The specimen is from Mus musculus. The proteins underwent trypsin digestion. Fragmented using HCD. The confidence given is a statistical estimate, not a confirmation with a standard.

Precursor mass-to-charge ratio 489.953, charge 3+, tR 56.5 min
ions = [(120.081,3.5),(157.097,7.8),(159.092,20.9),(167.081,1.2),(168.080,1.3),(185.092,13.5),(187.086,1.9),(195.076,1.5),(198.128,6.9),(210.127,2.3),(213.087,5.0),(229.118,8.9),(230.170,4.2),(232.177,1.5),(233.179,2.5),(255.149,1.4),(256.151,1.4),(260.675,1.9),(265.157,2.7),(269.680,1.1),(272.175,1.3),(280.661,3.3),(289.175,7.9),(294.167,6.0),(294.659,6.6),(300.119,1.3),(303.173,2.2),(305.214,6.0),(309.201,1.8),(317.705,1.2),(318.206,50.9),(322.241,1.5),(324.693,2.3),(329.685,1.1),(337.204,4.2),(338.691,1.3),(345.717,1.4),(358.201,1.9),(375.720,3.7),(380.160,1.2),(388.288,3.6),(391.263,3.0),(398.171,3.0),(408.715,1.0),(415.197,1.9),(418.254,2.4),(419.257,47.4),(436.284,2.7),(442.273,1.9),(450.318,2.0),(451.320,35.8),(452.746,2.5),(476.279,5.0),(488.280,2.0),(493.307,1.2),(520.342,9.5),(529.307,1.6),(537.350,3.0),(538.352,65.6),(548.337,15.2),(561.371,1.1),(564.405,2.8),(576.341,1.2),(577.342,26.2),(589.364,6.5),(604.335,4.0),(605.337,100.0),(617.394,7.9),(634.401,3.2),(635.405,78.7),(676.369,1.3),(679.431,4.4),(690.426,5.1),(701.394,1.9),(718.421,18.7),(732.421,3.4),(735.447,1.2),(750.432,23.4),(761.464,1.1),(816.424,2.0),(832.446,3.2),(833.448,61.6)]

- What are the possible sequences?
  (tmtpro)-NWLDPSK(tmtpro), almost certain

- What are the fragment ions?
  605.337 = b2, 635.405 = y3, 538.352 = y2, 833.448 = b4, 318.206 = y3(2+), 419.257 = b1, 451.320 = y1, 577.342 = a2, 750.432 = y4, 159.092 = immonium W, 718.421 = b3, 185.092 = int(PS), 520.342 = y2-H2O, 229.118 = int(LD), 617.394 = y3-H2O, 157.097 = int(PS-CO), 305.214 = cleaved tag, 690.426 = a3, 213.087 = int(DP), 375.720 = y4(2+), 732.421 = y4-H2O, 391.263 = a1, 816.424 = b4-NH3, 701.394 = b3-NH3, 260.675 = y2-H2O(2+), 415.197 = int(WLD), 309.201 = y3-H2O(2+), 300.119 = int(DPS), 167.081 = int(PS-H2O), 269.680 = y2(2+)

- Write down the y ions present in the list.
  y1, y2, y3 and y4.